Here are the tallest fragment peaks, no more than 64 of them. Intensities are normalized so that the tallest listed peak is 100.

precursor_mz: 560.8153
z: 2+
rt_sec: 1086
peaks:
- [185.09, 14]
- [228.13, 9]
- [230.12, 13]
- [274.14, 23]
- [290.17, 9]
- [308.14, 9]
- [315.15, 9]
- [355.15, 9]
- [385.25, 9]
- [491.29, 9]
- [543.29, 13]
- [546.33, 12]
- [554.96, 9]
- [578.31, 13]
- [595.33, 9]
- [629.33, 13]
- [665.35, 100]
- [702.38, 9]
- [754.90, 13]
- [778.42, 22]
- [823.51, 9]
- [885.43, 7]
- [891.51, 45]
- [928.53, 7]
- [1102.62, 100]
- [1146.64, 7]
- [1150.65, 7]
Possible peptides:
1. QTILSSTGSVK - 99%
Mods: none; Precursor error: +2.2 ppm; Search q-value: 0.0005; Organism: Opisthorchis viverrini; Measured neutral mass: 1119.616 Da; Order taken from the database: Q1-T2, T7-K11
Fragment matches: [(230.12, "b2"), (491.29, "y5"), (543.29, "b5"), (578.31, "y6"), (665.35, "y7"), (778.42, "y8"), (891.51, "y9")]

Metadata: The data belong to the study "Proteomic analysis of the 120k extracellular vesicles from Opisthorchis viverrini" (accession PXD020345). The biological material was derived from Opisthorchis viverrini. Experimental condition: material: 120k extracellular vesicles from adult worm excretory/secretory products; medium: RPMI 1640 with 1% glucose; extract: intravesicular cargo proteins (sonication release); fraction: gel slice 3. Protease for the digest: trypsin. Which instrument? TripleTOF 6600.